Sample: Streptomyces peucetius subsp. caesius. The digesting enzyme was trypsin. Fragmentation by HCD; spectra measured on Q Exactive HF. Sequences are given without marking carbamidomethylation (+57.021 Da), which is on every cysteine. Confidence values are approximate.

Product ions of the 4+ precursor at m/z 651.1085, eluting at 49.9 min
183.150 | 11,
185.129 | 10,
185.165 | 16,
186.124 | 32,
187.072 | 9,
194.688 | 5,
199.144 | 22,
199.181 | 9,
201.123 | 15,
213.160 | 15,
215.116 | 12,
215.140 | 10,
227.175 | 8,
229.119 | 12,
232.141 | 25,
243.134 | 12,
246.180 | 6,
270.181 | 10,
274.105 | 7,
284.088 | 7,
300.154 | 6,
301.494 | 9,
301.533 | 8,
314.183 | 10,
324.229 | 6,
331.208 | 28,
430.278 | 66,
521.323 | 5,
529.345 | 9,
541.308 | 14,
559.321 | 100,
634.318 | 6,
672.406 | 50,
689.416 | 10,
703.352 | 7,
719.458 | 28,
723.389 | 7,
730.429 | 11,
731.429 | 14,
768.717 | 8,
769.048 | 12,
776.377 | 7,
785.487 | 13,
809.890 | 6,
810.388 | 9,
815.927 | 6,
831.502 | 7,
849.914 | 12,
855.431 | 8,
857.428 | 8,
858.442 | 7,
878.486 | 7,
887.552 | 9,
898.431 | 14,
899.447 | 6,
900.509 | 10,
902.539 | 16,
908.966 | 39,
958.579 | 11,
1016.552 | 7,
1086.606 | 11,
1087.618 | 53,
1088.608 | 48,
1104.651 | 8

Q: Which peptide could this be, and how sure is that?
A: VVAPRPVPAAEKDDGGAADLLEVVGR
Chance of being right: 99%

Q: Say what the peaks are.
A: y5 559.321 | y4 430.278 | b11 1087.618 | y6 672.406 | b19++ 908.966 | y3 331.208 | b7 719.458 | y2 232.141 | b2 199.144 | int(DL-CO) 201.123 | y5-H2O 541.308 | y7 785.487 | y2-NH3 215.116 | int(DL) 229.119 | int(LE) 243.134 | b10 958.579 | y3-NH3 314.183 | int(LE-CO) 215.140 | b3 270.181 | y8 900.509 | b9 887.552 | int(AD) 187.072 | int(LL-CO) 199.181 | int(LL) 227.175 | b14++ 723.389 | b17++ 815.927 | int(ADL) 300.154